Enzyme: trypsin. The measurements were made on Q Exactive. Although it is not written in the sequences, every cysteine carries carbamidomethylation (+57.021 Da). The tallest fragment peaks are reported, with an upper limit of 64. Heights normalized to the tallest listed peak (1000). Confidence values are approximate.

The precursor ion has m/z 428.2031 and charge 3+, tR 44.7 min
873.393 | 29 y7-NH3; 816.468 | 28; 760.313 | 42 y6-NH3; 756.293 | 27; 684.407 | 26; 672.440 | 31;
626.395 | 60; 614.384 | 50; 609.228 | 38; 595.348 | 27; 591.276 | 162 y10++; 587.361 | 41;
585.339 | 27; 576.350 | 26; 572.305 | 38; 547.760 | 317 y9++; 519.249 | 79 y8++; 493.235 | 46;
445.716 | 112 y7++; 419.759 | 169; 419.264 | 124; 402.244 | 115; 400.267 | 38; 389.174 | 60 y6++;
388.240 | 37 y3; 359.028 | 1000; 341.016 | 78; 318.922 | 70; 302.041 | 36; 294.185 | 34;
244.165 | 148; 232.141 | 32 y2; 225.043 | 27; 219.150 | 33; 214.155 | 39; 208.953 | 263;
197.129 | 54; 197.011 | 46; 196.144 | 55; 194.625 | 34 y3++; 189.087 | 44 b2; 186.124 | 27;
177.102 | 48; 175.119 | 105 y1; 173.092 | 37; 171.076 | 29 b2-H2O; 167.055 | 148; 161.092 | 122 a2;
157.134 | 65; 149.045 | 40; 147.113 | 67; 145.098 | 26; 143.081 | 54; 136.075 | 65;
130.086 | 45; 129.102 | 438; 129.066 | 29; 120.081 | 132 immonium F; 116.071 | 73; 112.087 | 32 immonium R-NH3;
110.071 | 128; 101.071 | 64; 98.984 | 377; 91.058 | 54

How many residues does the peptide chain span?
11 residues.

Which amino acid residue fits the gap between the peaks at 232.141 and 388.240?
The spacing comes out at 156.099. That corresponds to arginine (R), residue mass 156.101.

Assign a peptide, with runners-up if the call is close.
TSGFLCNDRGR (99%)

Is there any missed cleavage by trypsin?
1 missed: after R9.

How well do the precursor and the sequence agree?
Calculated m/z: 428.2034; error: -0.7 ppm.

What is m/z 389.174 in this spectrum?
It is y6++ at m/z 389.174: the last 6 residues (CNDRGR), charge 2+.